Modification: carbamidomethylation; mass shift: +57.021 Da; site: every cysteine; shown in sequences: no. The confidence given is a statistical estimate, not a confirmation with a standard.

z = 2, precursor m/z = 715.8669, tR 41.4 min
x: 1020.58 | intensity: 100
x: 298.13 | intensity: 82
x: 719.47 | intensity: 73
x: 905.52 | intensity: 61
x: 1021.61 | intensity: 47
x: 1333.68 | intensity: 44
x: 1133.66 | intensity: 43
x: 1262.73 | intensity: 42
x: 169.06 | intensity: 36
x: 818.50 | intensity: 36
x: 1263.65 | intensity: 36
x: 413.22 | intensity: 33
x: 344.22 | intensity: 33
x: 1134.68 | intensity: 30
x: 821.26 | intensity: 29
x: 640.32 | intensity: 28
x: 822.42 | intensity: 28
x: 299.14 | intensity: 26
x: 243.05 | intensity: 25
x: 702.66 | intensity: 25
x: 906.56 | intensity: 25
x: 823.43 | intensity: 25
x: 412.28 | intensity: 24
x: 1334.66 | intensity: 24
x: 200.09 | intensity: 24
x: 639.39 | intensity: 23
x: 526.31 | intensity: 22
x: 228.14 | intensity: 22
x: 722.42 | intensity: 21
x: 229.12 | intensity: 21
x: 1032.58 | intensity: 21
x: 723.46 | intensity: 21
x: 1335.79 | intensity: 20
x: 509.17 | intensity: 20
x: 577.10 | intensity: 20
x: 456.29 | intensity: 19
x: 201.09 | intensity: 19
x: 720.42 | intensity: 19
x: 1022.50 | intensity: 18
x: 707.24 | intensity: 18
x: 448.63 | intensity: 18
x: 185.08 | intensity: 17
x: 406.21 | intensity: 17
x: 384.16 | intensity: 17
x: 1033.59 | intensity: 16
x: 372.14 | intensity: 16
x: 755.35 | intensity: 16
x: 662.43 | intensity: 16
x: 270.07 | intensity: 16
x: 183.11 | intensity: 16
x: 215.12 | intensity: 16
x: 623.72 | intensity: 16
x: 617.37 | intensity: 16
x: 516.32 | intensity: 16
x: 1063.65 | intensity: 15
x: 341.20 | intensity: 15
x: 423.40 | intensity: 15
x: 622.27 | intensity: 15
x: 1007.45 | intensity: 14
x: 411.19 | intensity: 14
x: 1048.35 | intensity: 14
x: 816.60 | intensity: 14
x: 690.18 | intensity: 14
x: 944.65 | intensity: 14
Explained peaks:
1020.58 → y10
298.13 → b3
719.47 → y7
905.52 → y9
1021.61 → y10 13C
1333.68 → y13
1133.66 → y11
1262.73 → y12
169.06 → b2
818.50 → y8
1263.65 → y12 13C
1134.68 → y11 13C
906.56 → y9 13C
1334.66 → y13 13C
526.31 → b5
720.42 → y7 13C
662.43 → y6
411.19 → b4
Likeliest peptide: PAEIDSVGSLGVMR [high, 99%]
Mods: none | Theoretical neutral mass: 1429.7235 Da | Precursor mass error: -3.0 ppm | Matched intensity: 45% | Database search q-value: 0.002 | Cleavage: one end was not made by the enzyme | Order taken from the database: S9-R14

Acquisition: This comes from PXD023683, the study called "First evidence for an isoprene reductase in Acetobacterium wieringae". Pooled cell aggregates bead-beaten, 30 kDa filter washed, FASP with DTT/iodoacetamide and trypsin; nanoLC C18 30 min gradient, Orbitrap Fusion Lumos positive ESI data-dependent acquisition, label-free. Cleaved with trypsin. Acquisition: HCD on Orbitrap Fusion Lumos. MS2 resolution: low (0.5 m/z tolerance).